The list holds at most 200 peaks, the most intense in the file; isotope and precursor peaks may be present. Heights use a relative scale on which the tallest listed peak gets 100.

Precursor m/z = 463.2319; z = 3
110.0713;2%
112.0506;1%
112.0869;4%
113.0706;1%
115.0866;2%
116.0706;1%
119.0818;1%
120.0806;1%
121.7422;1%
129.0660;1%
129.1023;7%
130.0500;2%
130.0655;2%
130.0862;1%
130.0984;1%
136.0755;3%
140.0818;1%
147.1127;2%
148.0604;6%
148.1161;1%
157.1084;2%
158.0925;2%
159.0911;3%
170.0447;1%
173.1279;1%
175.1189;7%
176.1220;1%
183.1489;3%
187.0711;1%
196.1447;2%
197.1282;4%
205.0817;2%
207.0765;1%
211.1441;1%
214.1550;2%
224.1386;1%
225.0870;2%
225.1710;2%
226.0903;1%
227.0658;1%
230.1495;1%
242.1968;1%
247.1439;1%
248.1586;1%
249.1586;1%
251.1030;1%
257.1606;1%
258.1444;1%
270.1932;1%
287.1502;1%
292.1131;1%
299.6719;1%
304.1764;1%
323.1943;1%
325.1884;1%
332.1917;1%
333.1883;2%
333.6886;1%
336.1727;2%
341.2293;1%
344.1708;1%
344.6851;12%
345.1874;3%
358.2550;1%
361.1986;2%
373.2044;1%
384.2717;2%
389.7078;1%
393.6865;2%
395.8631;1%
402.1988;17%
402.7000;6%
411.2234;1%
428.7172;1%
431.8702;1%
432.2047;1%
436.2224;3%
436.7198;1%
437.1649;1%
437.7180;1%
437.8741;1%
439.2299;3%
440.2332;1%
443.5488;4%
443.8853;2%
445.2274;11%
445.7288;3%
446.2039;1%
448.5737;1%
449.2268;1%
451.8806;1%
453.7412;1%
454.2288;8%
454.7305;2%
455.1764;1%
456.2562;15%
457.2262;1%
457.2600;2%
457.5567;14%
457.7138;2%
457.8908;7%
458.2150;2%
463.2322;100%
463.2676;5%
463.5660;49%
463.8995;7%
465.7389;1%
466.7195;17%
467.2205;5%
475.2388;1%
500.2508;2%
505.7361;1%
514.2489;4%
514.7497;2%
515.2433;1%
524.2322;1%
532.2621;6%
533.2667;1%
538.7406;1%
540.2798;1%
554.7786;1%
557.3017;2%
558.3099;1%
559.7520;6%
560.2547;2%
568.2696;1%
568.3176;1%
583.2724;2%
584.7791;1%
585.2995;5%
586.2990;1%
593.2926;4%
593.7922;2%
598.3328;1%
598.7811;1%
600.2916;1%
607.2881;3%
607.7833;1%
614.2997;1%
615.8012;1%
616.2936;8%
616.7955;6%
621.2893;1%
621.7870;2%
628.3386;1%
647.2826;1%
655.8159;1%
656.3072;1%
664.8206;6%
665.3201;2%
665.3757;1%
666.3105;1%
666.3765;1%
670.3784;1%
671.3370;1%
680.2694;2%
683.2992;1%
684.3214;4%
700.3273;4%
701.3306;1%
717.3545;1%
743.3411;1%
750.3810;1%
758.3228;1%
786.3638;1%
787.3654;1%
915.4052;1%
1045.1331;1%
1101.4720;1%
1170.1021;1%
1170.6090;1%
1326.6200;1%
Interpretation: RIADEDRGNWR, confident, 99%
Elemental formula: C57H90N22O19
Protein match: Eukaryotic translation initiation factor 3 subunit A (EIF3A, Q14152)
Protein's organism: Homo sapiens
Observed mass: 1386.674 Da
Peak labels: imm R-NH3 112.0869, y1-H2O 157.1084, y1-NH3 158.0925, imm W 159.0911, y1 175.1189, y1 M+1 176.1220, internal AD 187.0711, a2 242.1968, b2 270.1932, y5-NH3^2 336.1727, b3 341.2293, y2-NH3 344.1708, y5^2 344.6851, y5^2 M+1 345.1874, y2 361.1986, y6-NH3^2 393.6865, y6^2 402.1988, y6^2 M+1 402.7000, b7^2 428.7172, b4-NH3 439.2299, b4-NH3 M+1 440.2332, b4 456.2562, b8^2 457.2262, b4 M+1 457.2600, precursor-NH3^3 457.5567, y7-H2O^2 457.7138, precursor-NH3^3 M+1 457.8908, y7-H2O^2 M+1 458.2150, precursor^3 463.2322, precursor^3 M+1 463.5660, precursor^3 M+2 463.8995, y7^2 466.7195, y7^2 M+1 467.2205, y3 475.2388, b9-NH3^2 505.7361, b9^2 514.2489, b9^2 M+1 514.7497, y8^2 524.2322, y4 532.2621, y4 M+1 533.2667, a5 557.3017, a5 M+1 558.3099, y9^2 559.7520, y9^2 M+1 560.2547, b5-NH3 568.2696, b5 585.2995, b5 M+1 586.2990, b10-NH3^2 598.7811, b10^2 607.2881, y10^2 616.2936, y10^2 M+1 616.7955, y5-NH3 671.3370, b6-NH3 683.2992, b6 700.3273, b6 M+1 701.3306, y6-NH3 786.3638, y6-NH3 M+1 787.3654, y7-NH3 915.4052, y9-NH3 1101.4720

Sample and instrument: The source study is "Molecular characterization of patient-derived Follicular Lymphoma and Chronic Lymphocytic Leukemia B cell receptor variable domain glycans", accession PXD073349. Sample: Homo sapiens. The sample: material: B cell receptor immunoglobulin (gel band); isotype: IgM. The sample was digested using trypsin. The spectra were recorded on Orbitrap Exploris 480.